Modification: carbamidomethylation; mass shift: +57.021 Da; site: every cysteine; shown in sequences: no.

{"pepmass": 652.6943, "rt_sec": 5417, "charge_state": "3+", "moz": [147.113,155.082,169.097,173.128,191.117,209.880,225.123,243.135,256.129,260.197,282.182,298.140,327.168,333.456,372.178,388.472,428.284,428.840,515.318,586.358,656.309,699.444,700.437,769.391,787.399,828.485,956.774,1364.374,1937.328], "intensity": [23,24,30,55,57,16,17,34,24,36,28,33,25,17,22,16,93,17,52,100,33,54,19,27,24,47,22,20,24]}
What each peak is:
147.113	y_1
260.197	y_2
428.284	y_4
515.318	y_5
586.358	y_6
699.444	y_7
828.485	y_8
787.399	b_8
656.309	b_7-H2O
769.391	b_8-H2O
191.117	a_2
155.082	int. GP
169.097	int. PA
225.123	int. LE-H2O
243.135	int. LE
256.129	int. ASP
282.182	int. PAI
298.140	int. PAE
327.168	int. ASPA
372.178	int. LEE
Ranking: {"AFGPAETLVLEEIASPAIK": "90%"}
Modifications: none | Chemical formula: C90H146N20O28 | Bonds covered: 8 of 18 | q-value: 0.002 | Precursor neutral mass: 1955.061 Da

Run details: Protein cleavage by trypsin. The spectra come from Q Exactive, and fragmentation was by HCD.